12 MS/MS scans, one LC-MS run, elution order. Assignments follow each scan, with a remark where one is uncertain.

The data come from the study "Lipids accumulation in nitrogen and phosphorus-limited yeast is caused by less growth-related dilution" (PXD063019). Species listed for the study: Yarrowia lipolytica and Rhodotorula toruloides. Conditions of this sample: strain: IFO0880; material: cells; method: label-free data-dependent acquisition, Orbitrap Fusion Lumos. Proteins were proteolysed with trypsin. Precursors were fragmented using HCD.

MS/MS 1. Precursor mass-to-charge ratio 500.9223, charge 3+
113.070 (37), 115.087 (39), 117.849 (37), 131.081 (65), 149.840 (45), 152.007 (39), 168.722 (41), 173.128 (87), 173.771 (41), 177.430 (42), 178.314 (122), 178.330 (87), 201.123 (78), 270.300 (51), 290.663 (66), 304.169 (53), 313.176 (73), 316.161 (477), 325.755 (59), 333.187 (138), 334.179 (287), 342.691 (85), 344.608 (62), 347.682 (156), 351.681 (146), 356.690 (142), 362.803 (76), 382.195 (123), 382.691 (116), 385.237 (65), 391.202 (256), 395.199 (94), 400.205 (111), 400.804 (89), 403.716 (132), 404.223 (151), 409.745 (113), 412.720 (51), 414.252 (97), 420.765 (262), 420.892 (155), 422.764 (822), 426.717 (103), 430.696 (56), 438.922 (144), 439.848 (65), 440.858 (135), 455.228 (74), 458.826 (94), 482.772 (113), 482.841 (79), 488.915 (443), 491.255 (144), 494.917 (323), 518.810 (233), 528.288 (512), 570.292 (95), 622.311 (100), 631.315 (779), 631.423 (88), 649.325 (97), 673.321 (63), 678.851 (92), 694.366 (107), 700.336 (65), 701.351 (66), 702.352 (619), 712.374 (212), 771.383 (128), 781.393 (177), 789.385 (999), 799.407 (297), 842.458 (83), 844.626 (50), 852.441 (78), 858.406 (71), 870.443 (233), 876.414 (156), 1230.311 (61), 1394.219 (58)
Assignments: 304.169 b(6)-H2O^2+ | 313.176 b(6)^2+ | 316.161 y(7)^2+ | 333.187 y(3) | 347.682 b(7)-H2O^2+ | 351.681 y(8)^2+ | 356.690 b(7)^2+ | 391.202 b(8)-H2O^2+ | 395.199 y(9)^2+ | 400.205 b(8)^2+ | 404.223 y(4) | 426.717 b(9)-H2O^2+ | 455.228 b(10)-H2O^2+ | 491.255 y(5) | 494.917 p-H2O^3+ | 528.288 b(5) | 622.311 y(13)^2+ | 631.315 y(7) | 678.851 y(14)^2+ | 694.366 b(7)-H2O | 702.352 y(8) | 712.374 b(7) | 771.383 y(9)-H2O | 781.393 b(8)-H2O | 789.385 y(9) | 799.407 b(8) | 852.441 b(9)-H2O | 858.406 y(10)-H2O | 870.443 b(9) | 876.414 y(10)
ID: SGLRNPSSAGT(-h2o)SAGTR
Conf.: 0.80
Next best: another sequence or form 0.20
Measured neutral mass: 1499.745 Da

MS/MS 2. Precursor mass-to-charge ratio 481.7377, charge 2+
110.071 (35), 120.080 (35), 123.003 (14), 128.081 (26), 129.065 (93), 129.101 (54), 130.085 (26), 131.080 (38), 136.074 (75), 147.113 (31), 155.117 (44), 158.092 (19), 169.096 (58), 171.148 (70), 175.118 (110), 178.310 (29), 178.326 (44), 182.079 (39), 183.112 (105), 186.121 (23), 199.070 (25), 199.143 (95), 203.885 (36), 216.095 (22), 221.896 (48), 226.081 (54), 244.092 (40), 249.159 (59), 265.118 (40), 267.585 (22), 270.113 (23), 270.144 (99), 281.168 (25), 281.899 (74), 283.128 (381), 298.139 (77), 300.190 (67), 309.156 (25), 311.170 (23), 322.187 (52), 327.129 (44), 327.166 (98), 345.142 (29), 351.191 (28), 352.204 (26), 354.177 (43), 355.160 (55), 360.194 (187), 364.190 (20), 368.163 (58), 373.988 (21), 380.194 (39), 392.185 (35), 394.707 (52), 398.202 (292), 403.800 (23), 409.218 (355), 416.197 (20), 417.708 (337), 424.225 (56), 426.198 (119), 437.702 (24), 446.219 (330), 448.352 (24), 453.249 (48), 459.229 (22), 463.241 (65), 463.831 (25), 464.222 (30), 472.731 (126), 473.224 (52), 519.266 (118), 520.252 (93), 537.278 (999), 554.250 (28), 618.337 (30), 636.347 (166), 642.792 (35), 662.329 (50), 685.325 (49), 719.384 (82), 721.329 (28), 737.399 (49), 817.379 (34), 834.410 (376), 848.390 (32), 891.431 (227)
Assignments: 120.080 imm F | 129.065 b(2) | 155.117 int. T(-h2o)V-CO | 158.092 y(1)-NH3 | 175.118 y(1) | 183.112 int. T(-h2o)V | 199.070 int. DT(-h2o) | 216.095 a(3) | 226.081 b(3)-H2O | 244.092 b(3) | 298.139 int. DT(-h2o)V | 311.170 int. T(-h2o)VQ | 322.187 y(2) | 327.129 b(4) | 351.191 y(6)-H2O^2+ | 355.160 int. GDT(-h2o)V | 360.194 y(6)^2+ | 398.202 a(5) | 409.218 y(3) | 417.708 y(7)^2+ | 426.198 b(5) | 437.702 y(8)-NH3^2+ | 446.219 y(8)^2+ | 472.731 p-H2O^2+ | 473.224 p-NH3^2+ | 519.266 y(4)-H2O | 520.252 y(4)-NH3 | 537.278 y(4) | 554.250 b(6) | 618.337 y(5)-H2O | 636.347 y(5) | 719.384 y(6) | 817.379 y(7)-NH3 | 834.410 y(7) | 891.431 y(8)
ID: AGDT(-h2o)VQSFR
Conf.: 0.80
Next best: AGD(-h2o)TVQSFR 0.10
The peaks do not settle the modification site.
Measured neutral mass: 961.461 Da

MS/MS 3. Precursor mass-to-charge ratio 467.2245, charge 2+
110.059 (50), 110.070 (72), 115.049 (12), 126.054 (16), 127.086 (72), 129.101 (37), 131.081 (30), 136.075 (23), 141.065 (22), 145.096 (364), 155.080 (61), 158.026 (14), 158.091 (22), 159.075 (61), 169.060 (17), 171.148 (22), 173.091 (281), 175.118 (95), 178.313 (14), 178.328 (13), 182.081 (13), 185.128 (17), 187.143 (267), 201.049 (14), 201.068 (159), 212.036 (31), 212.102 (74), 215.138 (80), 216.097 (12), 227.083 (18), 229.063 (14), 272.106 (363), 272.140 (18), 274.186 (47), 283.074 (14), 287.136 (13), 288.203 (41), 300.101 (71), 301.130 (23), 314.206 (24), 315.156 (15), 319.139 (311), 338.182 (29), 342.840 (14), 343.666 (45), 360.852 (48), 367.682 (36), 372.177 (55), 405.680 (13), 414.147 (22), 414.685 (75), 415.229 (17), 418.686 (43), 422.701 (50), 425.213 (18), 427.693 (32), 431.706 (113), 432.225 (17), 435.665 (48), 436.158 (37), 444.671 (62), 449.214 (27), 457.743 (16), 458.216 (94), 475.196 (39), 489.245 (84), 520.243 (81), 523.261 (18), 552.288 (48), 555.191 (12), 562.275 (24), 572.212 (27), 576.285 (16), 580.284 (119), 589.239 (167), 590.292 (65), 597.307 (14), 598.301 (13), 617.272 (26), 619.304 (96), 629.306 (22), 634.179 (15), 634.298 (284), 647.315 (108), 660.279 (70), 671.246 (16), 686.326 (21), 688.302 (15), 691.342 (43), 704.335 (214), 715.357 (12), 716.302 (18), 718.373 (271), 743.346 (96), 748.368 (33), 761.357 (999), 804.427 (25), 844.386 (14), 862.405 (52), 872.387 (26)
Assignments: 110.070 imm H | 115.049 int. GG | 131.081 int. TG-CO | 136.075 imm Y | 141.065 int. TG-H2O | 145.096 a(2) | 155.080 b(2)-H2O | 159.075 int. TG | 173.091 b(2) | 182.081 y(1) | 212.102 b(3)-H2O | 216.097 int. TGG | 287.136 b(4) | 301.130 y(2)-H2O | 315.156 y(6)-H2O^2+ | 319.139 y(2) | 343.666 y(7)-H2O^2+ | 367.682 b(9)-H2O^2+ | 372.177 y(8)-H2O^2+ | 422.701 y(9)-H2O^2+ | 431.706 y(9)^2+ | 432.225 y(3) | 458.216 p-H2O^2+ | 489.245 y(4) | 590.292 y(5) | 629.306 y(6)-H2O | 647.315 y(6) | 686.326 y(7)-H2O | 704.335 y(7) | 743.346 y(8)-H2O | 761.357 y(8) | 844.386 y(9)-H2O | 862.405 y(9)
ID: ATGGGTGIHY
Conf.: 0.99
Next best: -
Explained intensity: 49%; Measured neutral mass: 932.434 Da; Peptide ends: one end was not made by the enzyme

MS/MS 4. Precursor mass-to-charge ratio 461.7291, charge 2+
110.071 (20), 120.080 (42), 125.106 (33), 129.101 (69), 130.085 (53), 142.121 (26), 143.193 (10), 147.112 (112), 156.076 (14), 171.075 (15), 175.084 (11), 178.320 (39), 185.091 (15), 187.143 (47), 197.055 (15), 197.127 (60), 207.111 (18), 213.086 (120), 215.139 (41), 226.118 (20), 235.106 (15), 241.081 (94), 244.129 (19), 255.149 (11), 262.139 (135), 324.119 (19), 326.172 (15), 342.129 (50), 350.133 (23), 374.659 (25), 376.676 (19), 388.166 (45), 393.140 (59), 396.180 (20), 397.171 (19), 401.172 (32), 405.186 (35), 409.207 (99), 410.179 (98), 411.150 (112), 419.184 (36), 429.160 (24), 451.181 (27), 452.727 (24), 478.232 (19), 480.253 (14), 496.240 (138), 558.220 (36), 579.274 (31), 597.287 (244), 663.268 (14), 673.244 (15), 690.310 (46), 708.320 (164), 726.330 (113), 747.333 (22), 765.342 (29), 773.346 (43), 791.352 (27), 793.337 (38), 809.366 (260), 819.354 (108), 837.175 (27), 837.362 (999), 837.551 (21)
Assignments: 120.080 imm F | 129.101 y(1)-H2O | 130.085 y(1)-NH3 | 147.112 y(1) | 187.143 a(2) | 197.127 b(2)-H2O | 215.139 b(2) | 244.129 y(2)-H2O | 262.139 y(2) | 326.172 b(3) | 350.133 int. SFD | 396.180 y(7)-H2O^2+ | 405.186 y(7)^2+ | 409.207 y(3) | 451.181 int. TSFD | 452.727 p-H2O^2+ | 478.232 y(4)-H2O | 496.240 y(4) | 579.274 y(5)-H2O | 597.287 y(5) | 690.310 y(6)-H2O | 708.320 y(6) | 791.352 y(7)-H2O | 809.366 y(7)
ID: LTE(-h2o)TSFDK
Conf.: 0.75
Next best: LT(-h2o)ETSFDK 0.05; LTET(-h2o)SFDK 0.05
The peaks do not settle the modification site.
Measured neutral mass: 921.444 Da

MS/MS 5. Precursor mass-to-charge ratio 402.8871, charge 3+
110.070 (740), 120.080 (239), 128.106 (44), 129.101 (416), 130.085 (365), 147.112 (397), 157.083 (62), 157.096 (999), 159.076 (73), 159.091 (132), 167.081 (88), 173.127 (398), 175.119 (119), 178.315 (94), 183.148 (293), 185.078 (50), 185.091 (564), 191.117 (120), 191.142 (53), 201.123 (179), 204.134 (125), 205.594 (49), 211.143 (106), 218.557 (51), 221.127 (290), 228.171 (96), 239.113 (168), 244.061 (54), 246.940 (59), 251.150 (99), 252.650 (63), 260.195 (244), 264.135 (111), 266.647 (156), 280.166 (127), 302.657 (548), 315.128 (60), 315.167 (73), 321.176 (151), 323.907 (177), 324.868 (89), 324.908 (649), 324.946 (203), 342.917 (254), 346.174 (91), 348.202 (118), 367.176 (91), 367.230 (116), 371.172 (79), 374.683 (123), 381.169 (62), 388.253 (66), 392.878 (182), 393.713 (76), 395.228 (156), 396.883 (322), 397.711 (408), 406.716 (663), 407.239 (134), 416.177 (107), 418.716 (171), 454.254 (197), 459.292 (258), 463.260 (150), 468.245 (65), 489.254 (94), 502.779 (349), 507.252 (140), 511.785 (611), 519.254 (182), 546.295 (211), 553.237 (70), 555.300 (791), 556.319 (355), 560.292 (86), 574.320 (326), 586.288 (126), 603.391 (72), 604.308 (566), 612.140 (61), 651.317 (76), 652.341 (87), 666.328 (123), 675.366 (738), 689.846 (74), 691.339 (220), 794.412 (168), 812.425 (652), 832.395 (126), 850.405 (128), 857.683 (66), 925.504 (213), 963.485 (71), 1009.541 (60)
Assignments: 110.070 imm H | 129.101 y(1)-H2O | 130.085 y(1)-NH3 | 147.112 y(1) | 157.096 a(2) | 167.081 b(2)-H2O | 183.148 int. PL-CO | 185.091 b(2) | 211.143 int. PL | 239.113 int. HT | 251.150 int. LH | 260.195 y(2) | 264.135 b(3)-H2O | 266.647 b(5)^2+ | 315.128 int. DAQ | 348.202 int. PLH | 367.230 a(4) | 374.683 b(7)^2+ | 388.253 y(3) | 395.228 b(4) | 396.883 p-H2O^3+ | 397.711 y(7)-H2O^2+ | 406.716 y(7)^2+ | 416.177 int. TDAQ | 454.254 y(8)-H2O^2+ | 459.292 y(4) | 463.260 y(8)^2+ | 502.779 y(9)-H2O^2+ | 511.785 y(9)^2+ | 546.295 y(10)-H2O^2+ | 555.300 y(10)^2+ | 574.320 y(5) | 675.366 y(6) | 794.412 y(7)-H2O | 812.425 y(7) | 925.504 y(8)
ID: PSPLHTDAQLK
Conf.: 0.99
Next best: -
Explained intensity: 58%; Measured neutral mass: 1205.639 Da; Peptide ends: one end was not made by the enzyme

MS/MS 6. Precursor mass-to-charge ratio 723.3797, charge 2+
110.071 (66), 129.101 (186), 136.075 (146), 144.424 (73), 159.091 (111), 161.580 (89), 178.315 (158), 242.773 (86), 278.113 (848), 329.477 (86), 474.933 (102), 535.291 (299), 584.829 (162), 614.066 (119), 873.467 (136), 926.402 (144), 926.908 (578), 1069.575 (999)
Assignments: 110.071 imm H | 129.101 y(1)-H2O | 136.075 imm Y | 278.113 b(2) | 535.291 y(10)^2+ | 584.829 y(11)^2+ | 873.467 y(8) | 1069.575 y(10)
ID: YNVPVQVYAAHGK
Conf.: 0.85
Next best: another sequence or form 0.15
Explained intensity: 65%; Measured neutral mass: 1444.745 Da; Peptide ends: one end was not made by the enzyme

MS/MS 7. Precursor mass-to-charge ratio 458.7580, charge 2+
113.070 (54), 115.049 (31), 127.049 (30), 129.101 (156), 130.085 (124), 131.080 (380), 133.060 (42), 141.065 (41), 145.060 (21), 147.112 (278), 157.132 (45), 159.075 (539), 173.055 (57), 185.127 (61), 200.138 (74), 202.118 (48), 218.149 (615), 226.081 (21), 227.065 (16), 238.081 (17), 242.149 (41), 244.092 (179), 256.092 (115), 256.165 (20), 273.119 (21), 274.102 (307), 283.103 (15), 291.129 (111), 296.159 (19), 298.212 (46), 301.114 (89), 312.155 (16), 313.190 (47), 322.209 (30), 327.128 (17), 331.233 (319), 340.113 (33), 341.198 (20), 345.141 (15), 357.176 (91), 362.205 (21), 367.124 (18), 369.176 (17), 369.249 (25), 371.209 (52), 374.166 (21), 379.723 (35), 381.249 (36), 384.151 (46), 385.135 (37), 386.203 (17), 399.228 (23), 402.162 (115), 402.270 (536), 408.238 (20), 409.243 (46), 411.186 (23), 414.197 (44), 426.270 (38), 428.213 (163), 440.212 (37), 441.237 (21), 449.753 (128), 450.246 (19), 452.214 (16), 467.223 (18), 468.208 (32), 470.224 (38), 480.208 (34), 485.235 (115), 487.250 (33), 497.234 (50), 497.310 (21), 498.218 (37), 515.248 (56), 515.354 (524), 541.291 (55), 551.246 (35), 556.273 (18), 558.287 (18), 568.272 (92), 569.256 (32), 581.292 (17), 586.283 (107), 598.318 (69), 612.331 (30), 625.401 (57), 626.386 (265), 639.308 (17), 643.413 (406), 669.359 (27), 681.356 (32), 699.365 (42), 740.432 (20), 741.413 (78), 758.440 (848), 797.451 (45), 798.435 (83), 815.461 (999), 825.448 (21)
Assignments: 129.101 y(1)-H2O | 130.085 y(1)-NH3 | 131.080 a(2) | 141.065 b(2)-H2O | 145.060 int. GD-CO | 147.112 y(1) | 157.132 int. LA-CO | 159.075 b(2) | 173.055 int. GD | 185.127 int. LA | 200.138 y(2)-H2O | 218.149 y(2) | 242.149 int. QL | 244.092 int. DQ | 256.092 b(3)-H2O | 256.165 int. AIA | 274.102 b(3) | 298.212 int. LAI | 301.114 int. GDQ | 322.209 y(6)^2+ | 331.233 y(3) | 357.176 int. DQL | 369.249 int. LAIA | 371.209 y(7)-NH3^2+ | 374.166 a(4) | 379.723 y(7)^2+ | 384.151 b(4)-H2O | 385.135 b(4)-NH3 | 399.228 y(8)-H2O^2+ | 402.162 b(4) | 402.270 y(4) | 408.238 y(8)^2+ | 414.197 int. GDQL | 426.270 int. QLAI | 428.213 int. DQLA | 449.753 p-H2O^2+ | 450.246 p-NH3^2+ | 487.250 a(5) | 497.234 b(5)-H2O | 498.218 b(5)-NH3 | 515.248 b(5) | 515.354 y(5) | 558.287 a(6) | 568.272 b(6)-H2O | 569.256 b(6)-NH3 | 586.283 b(6) | 626.386 y(6)-NH3 | 643.413 y(6) | 681.356 b(7)-H2O | 699.365 b(7) | 740.432 y(7)-H2O | 741.413 y(7)-NH3 | 758.440 y(7) | 797.451 y(8)-H2O | 798.435 y(8)-NH3 | 815.461 y(8)
ID: TGDQLAIAK
Conf.: 0.99
Next best: -
Explained intensity: 86%; Measured neutral mass: 915.501 Da; Peptide ends: one end was not made by the enzyme

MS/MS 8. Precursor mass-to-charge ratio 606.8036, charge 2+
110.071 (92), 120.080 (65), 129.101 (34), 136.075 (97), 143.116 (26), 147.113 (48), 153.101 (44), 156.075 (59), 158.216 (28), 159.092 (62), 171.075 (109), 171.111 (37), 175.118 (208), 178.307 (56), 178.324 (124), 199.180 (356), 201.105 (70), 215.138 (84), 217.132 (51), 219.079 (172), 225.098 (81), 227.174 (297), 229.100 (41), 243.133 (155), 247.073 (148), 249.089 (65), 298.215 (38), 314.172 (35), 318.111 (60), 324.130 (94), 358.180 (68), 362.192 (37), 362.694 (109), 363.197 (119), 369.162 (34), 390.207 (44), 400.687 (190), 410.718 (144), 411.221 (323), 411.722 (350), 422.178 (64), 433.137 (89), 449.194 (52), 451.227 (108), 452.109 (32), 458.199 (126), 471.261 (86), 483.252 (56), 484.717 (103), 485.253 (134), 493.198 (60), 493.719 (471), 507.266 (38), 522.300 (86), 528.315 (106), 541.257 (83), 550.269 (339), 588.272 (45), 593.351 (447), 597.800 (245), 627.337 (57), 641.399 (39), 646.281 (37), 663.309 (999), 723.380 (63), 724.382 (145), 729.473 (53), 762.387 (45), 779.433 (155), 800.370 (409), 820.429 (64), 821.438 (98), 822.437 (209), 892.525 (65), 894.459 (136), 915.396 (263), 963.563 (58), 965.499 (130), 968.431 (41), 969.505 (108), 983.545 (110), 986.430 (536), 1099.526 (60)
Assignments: 110.071 imm H | 120.080 imm F | 175.118 y(1) | 199.180 a(2) | 227.174 b(2) | 298.215 b(3) | 324.130 int. ADH | 400.687 y(6)^2+ | 449.194 y(7)-H2O^2+ | 451.227 y(3) | 458.199 y(7)^2+ | 484.717 y(8)-H2O^2+ | 493.719 y(8)^2+ | 541.257 y(9)-H2O^2+ | 550.269 y(9)^2+ | 597.800 p-H2O^2+ | 646.281 y(5)-NH3 | 663.309 y(5) | 762.387 b(7) | 800.370 y(6) | 915.396 y(7) | 968.431 y(8)-H2O | 986.430 y(8) | 1099.526 y(9)
ID: ILADHPDFER
Conf.: 0.99
Next best: -
Explained intensity: 48%; Measured neutral mass: 1211.593 Da; Peptide ends: one end was not made by the enzyme

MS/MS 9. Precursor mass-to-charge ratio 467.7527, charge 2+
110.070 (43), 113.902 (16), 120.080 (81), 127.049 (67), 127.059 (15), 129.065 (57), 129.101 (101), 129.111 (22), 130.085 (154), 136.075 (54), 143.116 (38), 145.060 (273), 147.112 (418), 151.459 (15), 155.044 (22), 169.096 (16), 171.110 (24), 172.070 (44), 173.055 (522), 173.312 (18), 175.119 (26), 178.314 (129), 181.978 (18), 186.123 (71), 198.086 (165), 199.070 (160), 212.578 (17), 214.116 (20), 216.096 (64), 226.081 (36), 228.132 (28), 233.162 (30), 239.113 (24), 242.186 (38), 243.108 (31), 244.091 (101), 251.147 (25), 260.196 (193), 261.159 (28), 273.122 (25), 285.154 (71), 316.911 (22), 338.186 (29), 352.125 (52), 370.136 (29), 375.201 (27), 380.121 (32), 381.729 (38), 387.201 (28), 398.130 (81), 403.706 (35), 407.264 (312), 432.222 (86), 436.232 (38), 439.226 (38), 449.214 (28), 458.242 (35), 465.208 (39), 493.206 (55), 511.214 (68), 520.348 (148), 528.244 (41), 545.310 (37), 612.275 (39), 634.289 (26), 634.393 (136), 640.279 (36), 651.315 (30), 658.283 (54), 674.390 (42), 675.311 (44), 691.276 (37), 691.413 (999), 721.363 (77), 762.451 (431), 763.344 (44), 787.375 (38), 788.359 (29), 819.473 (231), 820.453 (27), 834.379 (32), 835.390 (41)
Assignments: 120.080 imm F | 129.065 int. GA | 129.101 y(1)-H2O | 130.085 y(1)-NH3 | 145.060 a(2) | 147.112 y(1) | 155.044 b(2)-H2O | 172.070 int. GN | 173.055 b(2) | 216.096 a(3) | 226.081 b(3)-H2O | 228.132 int. NI | 233.162 int. IF-CO | 242.186 y(2)-H2O | 243.108 int. AGN | 244.091 b(3) | 260.196 y(2) | 261.159 int. IF | 285.154 int. GNI | 375.201 int. NIF | 381.729 y(7)^2+ | 398.130 b(5)-NH3 | 407.264 y(3) | 432.222 int. GNIF | 511.214 b(6)-NH3 | 520.348 y(4) | 528.244 b(6) | 634.393 y(5) | 658.283 b(7)-NH3 | 674.390 y(6)-NH3 | 675.311 b(7) | 691.413 y(6) | 762.451 y(7) | 819.473 y(8)
ID: N(deam)GAGNIFIK
Conf.: 0.98
Next best: -
Explained intensity: 72%; Measured neutral mass: 933.491 Da

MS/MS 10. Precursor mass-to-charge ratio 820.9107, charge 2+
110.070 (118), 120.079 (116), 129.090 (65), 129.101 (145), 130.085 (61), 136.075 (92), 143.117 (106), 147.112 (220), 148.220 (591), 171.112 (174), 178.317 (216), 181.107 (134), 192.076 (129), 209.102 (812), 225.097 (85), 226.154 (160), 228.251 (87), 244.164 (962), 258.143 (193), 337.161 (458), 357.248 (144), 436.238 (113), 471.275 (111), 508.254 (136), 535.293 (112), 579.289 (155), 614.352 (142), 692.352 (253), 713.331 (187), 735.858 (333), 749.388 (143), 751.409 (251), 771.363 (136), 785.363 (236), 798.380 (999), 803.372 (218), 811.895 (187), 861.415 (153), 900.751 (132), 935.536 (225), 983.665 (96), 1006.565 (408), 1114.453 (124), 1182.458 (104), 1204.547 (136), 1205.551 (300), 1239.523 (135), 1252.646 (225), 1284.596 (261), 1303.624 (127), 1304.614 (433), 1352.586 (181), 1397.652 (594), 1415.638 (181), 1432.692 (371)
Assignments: 110.070 imm H | 129.101 y(1)-H2O | 130.085 y(1)-NH3 | 143.117 a(2) | 147.112 y(1) | 171.112 b(2) | 226.154 y(2)-H2O | 244.164 y(2) | 258.143 b(3) | 337.161 int. AHQ | 357.248 y(3) | 614.352 y(5) | 751.409 y(6) | 935.536 y(8) | 1006.565 y(9)
ID: VASM(ox)C(nem)AIAHQELPK with an M+2 precursor
Conf.: 0.90
Next best: -
Explained intensity: 29%; Measured neutral mass: 1639.807 Da (M+2 peak)

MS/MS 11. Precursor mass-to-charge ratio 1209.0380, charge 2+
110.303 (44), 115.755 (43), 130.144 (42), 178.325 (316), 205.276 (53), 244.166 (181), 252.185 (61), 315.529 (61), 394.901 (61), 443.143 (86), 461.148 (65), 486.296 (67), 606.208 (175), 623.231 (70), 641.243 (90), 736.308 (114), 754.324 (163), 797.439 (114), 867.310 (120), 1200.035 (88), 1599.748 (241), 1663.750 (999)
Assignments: 244.166 y(2) | 461.148 b(4)-NH3 | 486.296 y(4) | 623.231 b(5)-H2O | 641.243 b(5) | 736.308 b(6)-H2O | 754.324 b(6) | 797.439 y(7) | 1200.035 p-H2O^2+ | 1599.748 y(14)-CH4SO | 1663.750 y(14)
ID: QMMSYIPDQDTYM(ox)PVDEIPK
Conf.: 0.85
Next best: another sequence or form 0.15
Explained intensity: 67%; Measured neutral mass: 2416.061 Da; Peptide ends: one end was not made by the enzyme

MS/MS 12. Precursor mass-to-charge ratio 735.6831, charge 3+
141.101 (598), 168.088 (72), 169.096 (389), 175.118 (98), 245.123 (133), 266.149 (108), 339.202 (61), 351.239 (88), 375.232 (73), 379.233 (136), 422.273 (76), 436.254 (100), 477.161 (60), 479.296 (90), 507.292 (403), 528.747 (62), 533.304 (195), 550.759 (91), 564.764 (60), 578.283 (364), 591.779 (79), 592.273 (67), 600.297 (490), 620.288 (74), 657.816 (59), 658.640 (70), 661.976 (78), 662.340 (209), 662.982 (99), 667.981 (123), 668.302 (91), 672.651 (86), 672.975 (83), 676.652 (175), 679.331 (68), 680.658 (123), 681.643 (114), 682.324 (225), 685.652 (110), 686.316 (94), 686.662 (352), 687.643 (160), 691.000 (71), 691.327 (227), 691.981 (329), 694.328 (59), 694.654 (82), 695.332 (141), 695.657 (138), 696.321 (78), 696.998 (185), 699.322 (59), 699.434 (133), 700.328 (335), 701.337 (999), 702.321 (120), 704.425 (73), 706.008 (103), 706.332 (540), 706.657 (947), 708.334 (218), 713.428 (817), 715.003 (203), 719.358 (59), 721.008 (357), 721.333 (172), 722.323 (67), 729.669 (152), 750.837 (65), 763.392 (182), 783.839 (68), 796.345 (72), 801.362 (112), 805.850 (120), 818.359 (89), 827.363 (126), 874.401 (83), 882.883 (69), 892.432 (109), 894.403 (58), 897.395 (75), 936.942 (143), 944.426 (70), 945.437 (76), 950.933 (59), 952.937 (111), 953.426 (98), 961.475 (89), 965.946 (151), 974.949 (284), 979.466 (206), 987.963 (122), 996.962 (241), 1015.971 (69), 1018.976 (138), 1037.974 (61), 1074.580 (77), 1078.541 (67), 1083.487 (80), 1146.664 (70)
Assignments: no assignments
ID: no reliable match
Measured neutral mass: 2204.027 Da